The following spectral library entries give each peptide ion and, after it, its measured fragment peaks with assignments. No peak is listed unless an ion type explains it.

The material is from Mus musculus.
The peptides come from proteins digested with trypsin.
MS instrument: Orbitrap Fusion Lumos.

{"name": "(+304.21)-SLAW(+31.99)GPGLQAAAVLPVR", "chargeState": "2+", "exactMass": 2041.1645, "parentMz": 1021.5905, "mzs": [1449.783,1248.745,576.368,505.330,392.247,371.240,305.214,274.187,175.119], "intensities": [19.5,10.7,17.5,18.9,27.9,14.7,31.7,100.0,37.0], "label": ["y14-NH3","y13","b3","b2","b1","y3","tag ion","y2","y1"]}
How sure: probable

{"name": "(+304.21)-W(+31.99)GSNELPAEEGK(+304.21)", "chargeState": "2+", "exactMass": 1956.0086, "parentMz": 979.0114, "mzs": [1023.500,934.513,910.420,637.384,523.282,508.341,451.319,305.213,145.059], "intensities": [45.9,100.0,51.8,22.9,62.4,44.9,12.9,35.6,6.3], "label": ["b6","y6","b5","y3","b1","y2","y1","tag ion","int. GS"]}
How sure: probable

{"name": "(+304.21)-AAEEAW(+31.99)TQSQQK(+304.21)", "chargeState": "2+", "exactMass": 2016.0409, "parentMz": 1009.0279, "mzs": [1570.772,1566.736,1441.713,1438.673,1420.654,1310.614,1223.586,1195.590,1095.526,1077.516,1067.528,1023.572,994.478,922.530,905.503,794.468,776.410,707.438,705.374,690.412,677.377,579.378,576.330,562.352,548.336,451.319,447.288,376.251,348.257,305.214], "intensities": [11.6,20.0,12.8,19.2,11.0,19.5,43.2,14.9,28.2,12.2,12.5,32.9,45.9,16.6,12.4,58.9,35.3,26.5,64.4,18.2,13.5,54.5,43.8,24.1,14.0,94.1,48.3,100.0,35.0,82.7], "label": ["y10","b11","y9","b10","b10-H2O","b9","b8","a8","b7","b7-H2O","a7","y6","b6","y5","y5-NH3","y4","b5","y3","b4","y3-NH3","a4","y2","b3","y2-NH3","a3","y1","b2","b1","a1","tag ion"]}
How sure: probable

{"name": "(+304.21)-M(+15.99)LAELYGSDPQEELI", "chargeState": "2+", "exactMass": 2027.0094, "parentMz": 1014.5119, "mzs": [1300.641,1236.641,1185.613,1098.582,1041.559,1034.587,977.562,878.496,814.499,765.412,701.414,636.369,572.372,565.333,501.335,484.203,452.249,387.150,355.161,305.214,136.075], "intensities": [80.0,79.6,17.4,15.7,50.8,14.1,29.2,88.8,51.3,100.0,54.2,30.5,23.8,19.5,14.3,64.2,22.1,15.8,80.0,17.6,17.2], "label": ["b9","b9-CH4SO","b8","b7","b6","b7-CH4SO","b6-CH4SO","b5","b5-CH4SO","b4","b4-CH4SO","b3","b3-CH4SO","b2","b2-CH4SO","int. PQEE","b1","int. QEE","int. PQE","tag ion","immonium Y"]}
How sure: confident

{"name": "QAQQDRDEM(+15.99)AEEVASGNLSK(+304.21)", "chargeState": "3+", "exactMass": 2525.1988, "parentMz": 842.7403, "mzs": [1447.574,1429.564,1383.577,1318.533,1301.509,1300.523,1189.489,1172.465,1171.480,1118.452,1101.427,1100.442,980.569,971.416,954.392,909.531,822.499,805.473,765.479,538.352,451.319,372.188,328.161,311.134,305.214,259.092,241.082,200.103,172.108], "intensities": [23.6,21.5,8.4,18.4,6.6,18.4,8.5,9.5,7.1,12.0,18.7,11.6,19.0,10.7,19.1,27.1,26.3,6.9,19.8,100.0,45.8,6.5,6.8,11.8,11.9,7.7,5.8,6.8,7.6], "label": ["b12","b12-H2O","b12-CH4SO","b11","b11-NH3","b11-H2O","b10","b10-NH3","b10-H2O","b9","b9-NH3","b9-H2O","y7","b8","b8-NH3","y6","y5","y5-NH3","y4","y2","y1","int. SGNL","b3","b3-NH3","tag ion","int. EE","int. EE-H2O","b2","a2"]}
How sure: confident